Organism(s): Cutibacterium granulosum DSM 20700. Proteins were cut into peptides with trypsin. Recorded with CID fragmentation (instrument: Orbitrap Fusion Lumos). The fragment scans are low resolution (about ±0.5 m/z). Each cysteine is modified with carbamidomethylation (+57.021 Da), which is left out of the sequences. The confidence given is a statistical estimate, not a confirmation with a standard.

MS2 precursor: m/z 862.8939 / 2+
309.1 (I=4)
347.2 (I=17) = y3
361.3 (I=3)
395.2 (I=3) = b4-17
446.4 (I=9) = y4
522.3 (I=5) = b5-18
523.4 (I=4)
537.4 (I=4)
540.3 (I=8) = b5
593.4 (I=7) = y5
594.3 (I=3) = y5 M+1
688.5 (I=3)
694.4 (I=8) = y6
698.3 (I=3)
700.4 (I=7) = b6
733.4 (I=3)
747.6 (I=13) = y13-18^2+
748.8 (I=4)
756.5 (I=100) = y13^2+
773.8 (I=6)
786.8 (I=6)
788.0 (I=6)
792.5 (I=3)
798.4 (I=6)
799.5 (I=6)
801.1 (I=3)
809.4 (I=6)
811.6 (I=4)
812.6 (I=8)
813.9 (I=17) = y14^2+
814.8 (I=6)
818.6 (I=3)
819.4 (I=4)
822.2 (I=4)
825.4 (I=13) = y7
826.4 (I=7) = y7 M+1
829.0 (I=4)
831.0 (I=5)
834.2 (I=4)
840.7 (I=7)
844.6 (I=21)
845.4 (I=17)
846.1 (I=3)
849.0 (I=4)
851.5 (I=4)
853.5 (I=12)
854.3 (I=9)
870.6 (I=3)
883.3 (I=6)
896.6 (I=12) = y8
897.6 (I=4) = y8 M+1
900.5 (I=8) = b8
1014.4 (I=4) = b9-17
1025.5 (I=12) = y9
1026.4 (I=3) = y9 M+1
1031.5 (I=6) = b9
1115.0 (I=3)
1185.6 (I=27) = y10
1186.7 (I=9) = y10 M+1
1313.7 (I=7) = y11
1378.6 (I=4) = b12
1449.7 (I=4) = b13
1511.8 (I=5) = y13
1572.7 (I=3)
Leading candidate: VNPTQCEAMTM(ox)VATR 99%
Modifications: oxidation on M11
Calculated mass: 1723.7692 Da
Matched intensity: 61%
Backbone bonds with an ion: 12 of 14
Protein match: Fumarate hydratase class II (fumC, U1FE75)
Protein positions: 327-341
Neutral mass: 1723.773 Da
Residues the ladder does not order: P3-T4, T14-R15